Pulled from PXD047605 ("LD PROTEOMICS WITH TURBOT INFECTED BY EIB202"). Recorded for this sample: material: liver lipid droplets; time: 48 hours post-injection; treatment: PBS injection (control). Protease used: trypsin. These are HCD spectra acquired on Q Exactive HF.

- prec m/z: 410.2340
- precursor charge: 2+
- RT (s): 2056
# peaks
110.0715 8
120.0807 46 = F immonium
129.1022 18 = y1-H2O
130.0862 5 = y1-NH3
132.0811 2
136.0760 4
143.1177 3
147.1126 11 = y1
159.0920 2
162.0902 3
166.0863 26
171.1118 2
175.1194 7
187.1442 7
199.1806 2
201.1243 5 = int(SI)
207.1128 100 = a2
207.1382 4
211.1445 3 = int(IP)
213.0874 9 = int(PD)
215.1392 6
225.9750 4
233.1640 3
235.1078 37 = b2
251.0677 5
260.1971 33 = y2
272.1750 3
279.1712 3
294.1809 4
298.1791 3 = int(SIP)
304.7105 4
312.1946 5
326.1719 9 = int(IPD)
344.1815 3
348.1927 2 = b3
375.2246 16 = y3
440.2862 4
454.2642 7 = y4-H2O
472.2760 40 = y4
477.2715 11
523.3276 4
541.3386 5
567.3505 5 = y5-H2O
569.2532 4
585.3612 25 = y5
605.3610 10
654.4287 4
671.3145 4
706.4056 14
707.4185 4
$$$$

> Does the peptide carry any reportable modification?
No, none to report.

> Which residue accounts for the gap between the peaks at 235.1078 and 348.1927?
They sit 113.0849 apart, and that matches leucine or isoleucine (L/I) (residue mass 113.0841).

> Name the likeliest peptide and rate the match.
FSIPDLK - fairly confident, 95%